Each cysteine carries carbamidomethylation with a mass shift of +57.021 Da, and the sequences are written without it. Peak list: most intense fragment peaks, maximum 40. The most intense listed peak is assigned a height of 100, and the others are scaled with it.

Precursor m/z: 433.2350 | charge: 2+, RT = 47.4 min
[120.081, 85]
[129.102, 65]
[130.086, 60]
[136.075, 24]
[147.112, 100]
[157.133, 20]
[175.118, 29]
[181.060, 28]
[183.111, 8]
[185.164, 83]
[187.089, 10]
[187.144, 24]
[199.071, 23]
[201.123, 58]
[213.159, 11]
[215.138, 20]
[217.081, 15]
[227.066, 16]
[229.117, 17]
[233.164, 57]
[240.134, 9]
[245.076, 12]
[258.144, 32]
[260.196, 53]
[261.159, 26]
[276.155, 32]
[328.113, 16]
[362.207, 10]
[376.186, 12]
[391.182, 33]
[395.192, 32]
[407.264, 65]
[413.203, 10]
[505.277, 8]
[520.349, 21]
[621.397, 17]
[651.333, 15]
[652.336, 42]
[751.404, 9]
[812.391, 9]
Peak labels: y(1) at 147.112, y(2) at 260.196, y(3) at 407.264, y(4) at 520.349, y(5) at 621.397, b(2) at 245.076, y(1)-H2O at 129.102, y(1)-NH3 at 130.086, b(2)-H2O at 227.066, b(3)-H2O at 328.113, a(2) at 217.081, internal TLF at 362.207, F immonium at 120.081
Assignment: EDTLFLK
Match confidence: 0.99
Modified residues: none | Molecular formula: C40H64N8O13 | Bonds covered: 5 of 6 | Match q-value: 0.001 | Precursor neutral mass: 864.455 Da | Residues whose order the peaks leave open: E1-D2

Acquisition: The biological material was derived from Mus musculus. Lysis in urea/thiourea/SDS buffer, DTT reduction, IAM alkylation, trypsin digestion; high-pH reversed-phase fractionation into five fractions; Ultimate 3000 nanoLC with Q Exactive HF data-dependent MS/MS. Enzyme: trypsin. Mass spectrometer: Q Exactive HF. Fragmentation method: HCD.